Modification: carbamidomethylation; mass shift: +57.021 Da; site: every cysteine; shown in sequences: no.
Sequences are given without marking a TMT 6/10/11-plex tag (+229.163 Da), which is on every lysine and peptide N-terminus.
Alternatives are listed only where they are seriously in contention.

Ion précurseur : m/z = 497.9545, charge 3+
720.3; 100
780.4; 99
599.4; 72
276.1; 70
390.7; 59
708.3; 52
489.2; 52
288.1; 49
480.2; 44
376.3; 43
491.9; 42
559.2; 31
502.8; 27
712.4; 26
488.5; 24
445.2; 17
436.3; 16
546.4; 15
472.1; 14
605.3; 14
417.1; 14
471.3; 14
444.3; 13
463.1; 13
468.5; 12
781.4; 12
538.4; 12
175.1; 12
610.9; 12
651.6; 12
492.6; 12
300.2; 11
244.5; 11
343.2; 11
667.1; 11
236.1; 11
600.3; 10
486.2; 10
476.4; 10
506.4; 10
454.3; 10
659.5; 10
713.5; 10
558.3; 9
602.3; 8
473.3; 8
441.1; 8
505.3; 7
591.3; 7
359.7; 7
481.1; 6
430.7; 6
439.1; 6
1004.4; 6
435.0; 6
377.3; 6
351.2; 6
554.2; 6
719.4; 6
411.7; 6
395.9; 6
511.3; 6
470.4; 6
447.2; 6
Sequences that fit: {"LQQLPEHLER": "99%"}
Elemental formula: C63[13C]4H111N18[15N]O19
Precursor error: +0.6 ppm
Explained intensity: 34%
Backbone bonds with an ion: 7 of 9
Protein: E3 ubiquitin-protein ligase PDZRN3 (PDZRN3, Q9UPQ7)
Precursor neutral mass: 1490.842 Da
Stretches of unproven order: P5-E6, L8-E9
Assignments:
175.1 → y1
343.2 → b1
390.7 → y6++
417.1 → y3
447.2 → y7++
454.3 → b2-NH3
471.3 → b2
491.9 → precursor-H2O+++
511.3 → y8++
538.4 → b7++
554.2 → y4
599.4 → b3
600.3 → b3 13C
659.5 → b9++
712.4 → b4
713.5 → b4 13C
780.4 → y6
781.4 → y6 13C

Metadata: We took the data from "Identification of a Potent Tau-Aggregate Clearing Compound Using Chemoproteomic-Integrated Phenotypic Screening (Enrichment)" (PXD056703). Species of origin: Homo sapiens. Sample details: strain: SH-SY5Y; material: cell lysate; extract: streptavidin enrichment of probe-labelled proteins. Protease for the digest: trypsin. Precursors were fragmented using CID; instrument: Orbitrap Fusion Lumos. Fragment tolerance: 0.5 m/z.